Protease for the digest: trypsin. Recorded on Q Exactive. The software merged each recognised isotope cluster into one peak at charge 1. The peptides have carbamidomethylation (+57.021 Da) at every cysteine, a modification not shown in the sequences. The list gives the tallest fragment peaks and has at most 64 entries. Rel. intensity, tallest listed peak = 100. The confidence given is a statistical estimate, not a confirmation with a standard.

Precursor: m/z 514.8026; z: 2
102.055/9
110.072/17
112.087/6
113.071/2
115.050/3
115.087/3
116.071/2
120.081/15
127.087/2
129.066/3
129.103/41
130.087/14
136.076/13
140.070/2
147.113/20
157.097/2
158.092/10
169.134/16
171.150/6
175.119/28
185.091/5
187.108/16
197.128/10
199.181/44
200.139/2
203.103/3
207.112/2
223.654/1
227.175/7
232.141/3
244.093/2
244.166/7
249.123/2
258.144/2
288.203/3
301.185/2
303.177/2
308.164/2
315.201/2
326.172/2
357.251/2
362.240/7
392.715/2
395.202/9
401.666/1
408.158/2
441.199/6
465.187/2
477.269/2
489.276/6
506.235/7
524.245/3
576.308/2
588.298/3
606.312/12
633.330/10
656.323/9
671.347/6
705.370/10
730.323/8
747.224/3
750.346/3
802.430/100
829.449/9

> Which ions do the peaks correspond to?
102.055: immonium E, 129.103: y1-H2O, 130.087: y1-NH3, 147.113: y1, 199.181: a2, 227.175: b2, 326.172: int PVE, 362.240: y3, 392.715: y7-H2O²⁺, 441.199: int PVED, 477.269: y4, 588.298: y5-H2O, 606.312: y5, 656.323: int PVEDSK, 802.430: y7

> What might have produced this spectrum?
IIPVEDSKK
Estimated confidence: almost certain

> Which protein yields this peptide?
4-hydroxy-3-methylbut-2-enyl diphosphate reductase, chloroplastic (ISPH, Q94B35), residues 167 to 175 (other genes whose proteins hold it: 2).